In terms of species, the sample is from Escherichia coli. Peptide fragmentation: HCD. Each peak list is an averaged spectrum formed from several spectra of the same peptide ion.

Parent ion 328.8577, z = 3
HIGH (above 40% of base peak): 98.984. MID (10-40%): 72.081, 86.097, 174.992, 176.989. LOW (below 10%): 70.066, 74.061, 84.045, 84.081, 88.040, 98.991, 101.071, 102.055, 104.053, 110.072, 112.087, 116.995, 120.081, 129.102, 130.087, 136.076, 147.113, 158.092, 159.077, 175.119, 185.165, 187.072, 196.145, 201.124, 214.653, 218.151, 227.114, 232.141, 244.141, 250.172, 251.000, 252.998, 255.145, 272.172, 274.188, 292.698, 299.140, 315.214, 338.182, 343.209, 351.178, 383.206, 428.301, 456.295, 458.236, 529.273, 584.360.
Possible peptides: {"SRVLAGEPR": 0.99}
PTMs: none; Elemental formula: C41H73N15O13; Monoisotopic mass: 983.5512 Da; Bonds covered: 6 of 8; Protein's organism: Escherichia coli
Peak assignments: 86.097 (imm(L/I)); 72.081 (imm(V)); 272.172 (y(2)); 175.119 (y(1)); 70.066 (imm(P)); 102.055 (imm(E)); 343.209 (b(3)); 458.236 (y(4)); 456.295 (b(4)); 84.045 (imm(E-H2O)); 244.141 (b(2)); 529.273 (y(5)); 158.092 (y(1)-NH3); 112.087 (imm(R-NH3)); 255.145 (y(2)-NH3); 315.214 (a(3)); 227.114 (b(2)-NH3); 383.206 (y(3)-H2O); 428.301 (a(4))